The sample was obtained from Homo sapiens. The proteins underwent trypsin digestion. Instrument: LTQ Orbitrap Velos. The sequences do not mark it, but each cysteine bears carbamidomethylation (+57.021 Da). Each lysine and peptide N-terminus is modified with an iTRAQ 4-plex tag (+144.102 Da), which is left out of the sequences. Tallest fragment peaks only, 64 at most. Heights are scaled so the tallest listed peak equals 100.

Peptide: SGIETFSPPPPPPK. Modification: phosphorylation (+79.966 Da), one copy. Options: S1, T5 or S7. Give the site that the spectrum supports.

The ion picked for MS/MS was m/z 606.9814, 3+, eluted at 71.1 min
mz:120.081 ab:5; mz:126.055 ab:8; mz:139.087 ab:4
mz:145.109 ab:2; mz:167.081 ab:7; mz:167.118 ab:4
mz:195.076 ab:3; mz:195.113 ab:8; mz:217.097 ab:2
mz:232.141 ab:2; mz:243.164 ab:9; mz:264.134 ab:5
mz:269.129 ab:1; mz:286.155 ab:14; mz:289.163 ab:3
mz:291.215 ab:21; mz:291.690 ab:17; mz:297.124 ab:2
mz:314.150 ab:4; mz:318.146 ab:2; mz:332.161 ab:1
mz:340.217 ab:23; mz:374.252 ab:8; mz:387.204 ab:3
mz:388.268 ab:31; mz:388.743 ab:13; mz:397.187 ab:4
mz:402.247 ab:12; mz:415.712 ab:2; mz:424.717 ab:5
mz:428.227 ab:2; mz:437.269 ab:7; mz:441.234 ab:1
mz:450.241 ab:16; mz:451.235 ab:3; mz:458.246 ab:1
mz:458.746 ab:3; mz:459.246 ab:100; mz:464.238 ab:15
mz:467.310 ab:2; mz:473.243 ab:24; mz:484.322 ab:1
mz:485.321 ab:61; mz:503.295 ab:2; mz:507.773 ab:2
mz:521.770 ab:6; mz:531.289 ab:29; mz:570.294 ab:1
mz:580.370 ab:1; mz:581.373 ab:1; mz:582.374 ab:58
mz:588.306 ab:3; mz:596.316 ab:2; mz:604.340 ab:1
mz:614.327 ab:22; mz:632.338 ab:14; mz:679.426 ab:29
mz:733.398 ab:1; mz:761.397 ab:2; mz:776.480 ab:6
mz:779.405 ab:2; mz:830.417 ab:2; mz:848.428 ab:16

The modified site is S7, giving SGIETFS[+79.9663]PPPPPPK. Evidence: b(5) at 632.338 and b(6) at 779.405. Fits S7. Does not fit T5. The ions b(3) at 402.247, b(4) at 531.289 and b(5) at 632.338 fit S7 and not S1.

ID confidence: 0.99
Matched peaks:
120.08 Imm-F
145.11 intact tag
167.12 internal PP-CO
195.11 internal PP
232.14 b(1)
243.16 y(3)²⁺
289.16 b(2)
291.22 y(1)
291.69 y(4)²⁺
340.22 y(5)²⁺
374.25 a(3)
388.27 y(2)
388.74 y(6)²⁺
402.25 b(3)
437.27 y(7)²⁺
467.31 y(3)-H2O
485.32 y(3)
503.30 a(4)
531.29 b(4)
582.37 y(4)
604.34 a(5)
614.33 b(5)-H2O
632.34 b(5)
679.43 y(5)
761.40 b(6)-H2O
776.48 y(6)
779.41 b(6)
848.43 b(7)-H3PO4